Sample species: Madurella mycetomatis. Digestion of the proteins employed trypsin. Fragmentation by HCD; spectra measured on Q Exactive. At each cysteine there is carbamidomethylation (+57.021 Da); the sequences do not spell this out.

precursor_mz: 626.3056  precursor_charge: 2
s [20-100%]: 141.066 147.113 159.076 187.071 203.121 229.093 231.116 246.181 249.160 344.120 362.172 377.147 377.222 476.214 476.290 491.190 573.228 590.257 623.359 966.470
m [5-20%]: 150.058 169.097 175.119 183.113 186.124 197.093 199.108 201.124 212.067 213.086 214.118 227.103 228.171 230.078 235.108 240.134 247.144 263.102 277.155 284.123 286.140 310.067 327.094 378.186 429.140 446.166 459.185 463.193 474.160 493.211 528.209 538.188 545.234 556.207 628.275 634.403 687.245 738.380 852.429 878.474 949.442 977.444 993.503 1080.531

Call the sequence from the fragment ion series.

In neutral form, the 2+ precursor at m/z 626.3056 has a mass of 1250.597 Da.

The y-ion series, read from the C-terminus, with a start of 19.018 (water plus a proton):
y1 147.113: +128.095 = K
y2 246.181: +99.068 = V
y3 377.222: +131.041 = M
y4 476.290: +99.068 = V
y5 623.359: +147.069 = F
y6 738.380: +115.021 = D
y7 852.429: +114.049 = N
y8 966.470: +114.041 = N
Interval from the last y ion to the full peptide (MH+): 285.13 = maybe E + R, or V + W; order not shown

Series: b; read from: N-terminus; start: a proton (1.007):
b(n) 187.071: +186.064 = maybe W, or A + D, or E + G; order not shown
b(n) 286.140: +99.069 = V

Result: [gap 186.064]VNNDFVMVK, incomplete where a mass is shown.

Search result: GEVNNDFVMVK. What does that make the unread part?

GE accounts for the 186.064 gap (calc. 186.064).
The peptide's calculated mass is 1250.597 Da.

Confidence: 0.99
Annotated peaks: 187.071 b2; 377.222 y3; 159.076 a2; 147.113 y1; 344.120 internal NND; 246.181 y2; 377.147 internal NDF; 476.290 y4; 491.190 internal NNDF; 623.359 y5; 966.470 y8; 476.214 internal NDFV; 362.172 internal DFV; 738.380 y6; 852.429 y7; 378.186 internal FVM; 949.442 y8-NH3; 228.171 y2-H2O; 286.140 b3; 493.211 internal DFVM